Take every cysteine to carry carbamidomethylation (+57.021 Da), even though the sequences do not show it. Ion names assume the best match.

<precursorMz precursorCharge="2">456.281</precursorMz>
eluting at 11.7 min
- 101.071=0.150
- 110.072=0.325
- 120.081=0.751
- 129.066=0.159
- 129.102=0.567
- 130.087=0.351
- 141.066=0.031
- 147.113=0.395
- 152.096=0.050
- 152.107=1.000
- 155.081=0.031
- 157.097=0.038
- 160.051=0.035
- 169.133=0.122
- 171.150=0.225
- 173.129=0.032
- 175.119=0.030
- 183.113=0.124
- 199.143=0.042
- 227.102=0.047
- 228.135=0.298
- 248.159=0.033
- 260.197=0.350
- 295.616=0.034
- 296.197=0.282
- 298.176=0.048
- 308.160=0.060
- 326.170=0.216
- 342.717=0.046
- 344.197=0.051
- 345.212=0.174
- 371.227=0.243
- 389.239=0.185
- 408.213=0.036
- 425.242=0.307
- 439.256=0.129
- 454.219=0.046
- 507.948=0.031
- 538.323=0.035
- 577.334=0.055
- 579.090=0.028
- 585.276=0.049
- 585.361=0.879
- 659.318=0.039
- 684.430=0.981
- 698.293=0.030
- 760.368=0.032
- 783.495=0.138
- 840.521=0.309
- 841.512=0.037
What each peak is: 684.430 [y(5)], 585.361 [y(4)], 129.102 [y(1)-H2O], 147.113 [y(1)], 130.087 [y(1)-NH3], 260.197 [y(2)], 840.521 [y(7)], 425.242 [int. VK[Crotonyl]E], 228.135 [b(3)], 296.197 [int. VK[Crotonyl]], 371.227 [y(3)-H2O], 171.150 [int. VV-CO], 326.170 [int. K[Crotonyl]E], 389.239 [y(3)], 129.066 [b(2)], 101.071 [a(2)], 783.495 [y(6)], 439.256 [int. K[Crotonyl]EL], 308.160 [int. K[Crotonyl]E-H2O], 298.176 [int. K[Crotonyl]E-CO], 342.717 [y(5)(2+)], 199.143 [int. VV], 157.097 [int. GV], 538.323 [int. VK[Crotonyl]EL]
First choice: AGVVK[Crotonyl]ELK
Reliability: 0.90
Modified residues: crotonylation on K5; Chemical formula: C42H74N10O12; Calculated mass: 910.5488 Da; Share of listed intensity explained: 66%; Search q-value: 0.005; Peptide ends: one end was not made by the enzyme; Order not shown by the fragments: none

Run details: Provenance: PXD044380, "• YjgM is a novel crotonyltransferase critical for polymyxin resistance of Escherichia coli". Origin (species): Escherichia coli. Conditions of this sample: material: whole-cell protein; genotype: wild type; extract: crotonyl-lysine peptide enrichment. enzyme=trypsin. Acquisition: HCD on Q Exactive.